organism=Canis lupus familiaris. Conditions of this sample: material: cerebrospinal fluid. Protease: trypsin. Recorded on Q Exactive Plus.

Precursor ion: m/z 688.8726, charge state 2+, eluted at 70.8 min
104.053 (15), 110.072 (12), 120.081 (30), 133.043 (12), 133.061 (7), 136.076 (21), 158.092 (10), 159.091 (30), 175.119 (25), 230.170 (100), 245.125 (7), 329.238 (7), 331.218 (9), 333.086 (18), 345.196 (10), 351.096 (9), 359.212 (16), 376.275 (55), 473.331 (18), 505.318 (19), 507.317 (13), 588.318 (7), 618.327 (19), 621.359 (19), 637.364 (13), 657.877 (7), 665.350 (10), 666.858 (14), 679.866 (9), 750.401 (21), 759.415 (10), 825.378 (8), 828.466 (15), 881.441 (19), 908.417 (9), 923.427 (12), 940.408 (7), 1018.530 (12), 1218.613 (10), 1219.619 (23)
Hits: {"[TMT6plex]-ETGTPIWTSR": "90%"}
Calculated monoisotopic mass: 1375.7299 Da
Precursor mass error: +0.6 ppm
Intensity explained: 38%
Fragment annotation:
| m/z | ion |
|---|---|
| 158.092 | y1-NH3 |
| 159.091 | imm W |
| 175.119 | y1 |
| 230.170 | intact tag |
| 245.125 | y2-NH3 |
| 331.218 | a1 |
| 359.212 | b1 |
| 618.327 | b4 |
| 679.866 | parent-H2O²⁺ |
| 759.415 | y6 |
| 828.466 | b6 |
| 1018.530 | y9 |